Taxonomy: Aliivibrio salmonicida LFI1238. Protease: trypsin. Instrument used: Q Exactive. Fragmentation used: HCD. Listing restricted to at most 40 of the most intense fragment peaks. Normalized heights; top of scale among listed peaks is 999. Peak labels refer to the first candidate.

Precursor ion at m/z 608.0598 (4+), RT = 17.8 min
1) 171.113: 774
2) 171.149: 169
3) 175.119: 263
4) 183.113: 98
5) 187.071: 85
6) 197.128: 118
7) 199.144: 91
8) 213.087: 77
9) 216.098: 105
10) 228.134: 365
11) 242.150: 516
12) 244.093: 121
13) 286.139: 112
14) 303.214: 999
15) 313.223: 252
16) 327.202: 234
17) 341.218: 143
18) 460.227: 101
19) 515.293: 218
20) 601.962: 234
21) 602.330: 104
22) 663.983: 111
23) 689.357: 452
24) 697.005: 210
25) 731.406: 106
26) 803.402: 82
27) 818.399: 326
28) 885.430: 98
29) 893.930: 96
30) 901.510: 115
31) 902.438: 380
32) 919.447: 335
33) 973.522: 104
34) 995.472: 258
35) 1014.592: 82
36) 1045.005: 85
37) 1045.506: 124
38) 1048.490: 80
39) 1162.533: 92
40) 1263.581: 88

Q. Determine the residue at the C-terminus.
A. It is arginine (R).

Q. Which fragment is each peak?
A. 175.119 = y1 +R; 303.214 = y2 +K; 515.293 = y4 +PD; 602.330 = y5 +S; 689.357 = y6 +S; 818.399 = y7 +E; 919.447 = y8 +T; 460.227 = y8 2+; 1048.490 = y9 +E; 1162.533 = y10 +N; 1263.581 = y11 +T; 902.438 = y16 2+; 601.962 = y16 3+; 995.472 = y18 2+ +GE; 663.983 = y18 3+; 1045.005 = y19 2+ +V; 697.005 = y19 3+; 171.113 = b2 +LG; 242.150 = b3 +A; 341.218 = b4 +V; 893.930 = y16-NH3 2+; 171.149 = internal VV-CO; 187.071 = internal GE; 199.144 = internal VV; 213.087 = internal PD; 216.098 = internal TN; 228.134 = internal GAV; 244.093 = internal NE; 286.139 = internal VGE; 327.202 = internal PTK; 1045.506 = y19 2+ isotope

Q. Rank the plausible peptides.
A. LGAVVGEPTKDVTNETESSPDKR
P(correct): 99%
Likely also present: KAIAVIVSQER/2 at m/z 607.37, with 313.223 = b3; 731.406 = y6; 901.510 = y8; 1014.592 = y9